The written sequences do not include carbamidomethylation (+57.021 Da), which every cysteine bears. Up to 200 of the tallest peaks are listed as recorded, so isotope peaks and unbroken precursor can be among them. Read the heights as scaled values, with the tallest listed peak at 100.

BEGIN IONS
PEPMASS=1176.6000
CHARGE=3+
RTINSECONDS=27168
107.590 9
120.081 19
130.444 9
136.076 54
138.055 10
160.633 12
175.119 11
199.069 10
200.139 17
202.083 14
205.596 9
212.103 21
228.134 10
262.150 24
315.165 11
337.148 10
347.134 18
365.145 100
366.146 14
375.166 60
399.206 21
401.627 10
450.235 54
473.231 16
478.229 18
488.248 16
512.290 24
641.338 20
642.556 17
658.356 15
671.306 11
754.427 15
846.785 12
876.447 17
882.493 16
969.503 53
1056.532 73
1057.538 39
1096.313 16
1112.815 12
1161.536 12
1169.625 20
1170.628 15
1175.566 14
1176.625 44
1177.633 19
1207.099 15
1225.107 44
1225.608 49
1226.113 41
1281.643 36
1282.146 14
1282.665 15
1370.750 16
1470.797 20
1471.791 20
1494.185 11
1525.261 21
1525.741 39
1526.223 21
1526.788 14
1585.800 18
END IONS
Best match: YSNLPNYLLGSLSTDFGVDTSLLSSQLELHSR at M+1 - 0.90
Calculated monoisotopic mass: 3525.7627 Da
Explained intensity: 74%
Backbone bonds with an ion: 16 of 31
From protein: Cilia- and flagella-associated protein 43 (CFAP43, Q8NDM7)
Residues: 971-1002
Peak labels: 365.145 is b3; 1056.532 is y9; 375.166 is int. PNY; 450.235 is a4; 136.076 is Imm-Y; 969.503 is y8; 1225.608 is y23++ M+1; 1225.107 is y23++; 1226.113 is y23++ M+2; 1057.538 is y9 M+1; 1281.643 is y24++; 262.150 is y2; 512.290 is y4; 212.103 is int. PN; 1525.261 is y28++; 399.206 is y3; 1470.797 is y13; 1471.791 is y13 M+1; 641.338 is y5; 1169.625 is y10; 120.081 is Imm-F; 1585.800 is y14; 478.229 is b4; 347.134 is b3-H2O; 200.139 is int. NL-CO; 882.493 is y7; 488.248 is int. LPNY; 658.356 is int. PNYLLG; 754.427 is y6; 1170.628 is y10 M+1; 366.146 is b3 M+1; 1282.146 is y24++ M+1; 202.083 is int. SN; 671.306 is b6-H2O; 175.119 is y1; 315.165 is int. SNL; 228.134 is int. NL; 337.148 is a3

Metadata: Organism of origin: Homo sapiens. Ejaculated human spermatozoa proteins fractionated and trypsin-digested; shotgun LC-MS/MS on Q Exactive instruments, with targeted LC-SRM and immunohistochemistry validation. Sample details: material: ejaculated spermatozoa. Enzyme used for proteolysis: trypsin. These are HCD spectra.